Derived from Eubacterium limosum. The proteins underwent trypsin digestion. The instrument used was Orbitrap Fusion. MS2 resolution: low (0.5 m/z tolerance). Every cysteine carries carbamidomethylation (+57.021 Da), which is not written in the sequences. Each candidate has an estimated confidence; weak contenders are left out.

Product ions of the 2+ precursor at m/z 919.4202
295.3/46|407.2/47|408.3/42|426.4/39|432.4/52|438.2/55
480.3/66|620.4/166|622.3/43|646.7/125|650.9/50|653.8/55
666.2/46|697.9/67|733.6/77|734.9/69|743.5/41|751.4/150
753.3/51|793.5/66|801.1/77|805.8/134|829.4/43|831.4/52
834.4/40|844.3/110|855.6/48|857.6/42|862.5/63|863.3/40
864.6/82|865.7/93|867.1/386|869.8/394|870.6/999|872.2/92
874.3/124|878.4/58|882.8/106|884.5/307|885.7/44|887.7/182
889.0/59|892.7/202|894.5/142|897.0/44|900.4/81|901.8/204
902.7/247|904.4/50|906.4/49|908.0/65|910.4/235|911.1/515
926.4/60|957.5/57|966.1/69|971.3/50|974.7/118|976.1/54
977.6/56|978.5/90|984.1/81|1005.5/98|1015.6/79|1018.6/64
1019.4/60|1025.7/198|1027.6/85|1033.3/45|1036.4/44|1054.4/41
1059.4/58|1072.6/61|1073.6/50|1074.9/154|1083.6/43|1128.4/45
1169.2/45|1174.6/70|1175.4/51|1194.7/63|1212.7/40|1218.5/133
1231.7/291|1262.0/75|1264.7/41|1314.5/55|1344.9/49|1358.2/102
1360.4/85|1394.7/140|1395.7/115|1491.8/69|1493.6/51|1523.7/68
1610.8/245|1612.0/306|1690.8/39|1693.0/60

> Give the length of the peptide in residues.
It contains 16 residues.

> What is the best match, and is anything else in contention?
VQSEYGM[Oxidation]YLMSGETVK - 99%

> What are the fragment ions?
y6 = 620.4; y7 = 751.4; y8 = 864.6; y9 = 1027.6; y10 = 1174.6; y11 = 1231.7; y12 = 1394.7; y12^2+ = 697.9; y13 = 1523.7; y14 = 1610.8; y14^2+ = 805.8; y15^2+ = 869.8; b10 = 1218.5; b13 = 1491.8; b4-H2O = 426.4; b7-H2O = 793.5; b8-NH3 = 957.5; p-H2O^2+ = 910.4; y12 13C = 1395.7; y14 13C = 1612.0

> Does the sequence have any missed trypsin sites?
Zero missed sites.

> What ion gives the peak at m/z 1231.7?
That's y11 at m/z 1231.7, in other words the last 11 residues (GMYLMSGETVK), charge 1+.

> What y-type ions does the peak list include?
y6, y7, y8, y9, y10, y11, y12, y13, y14 and y15.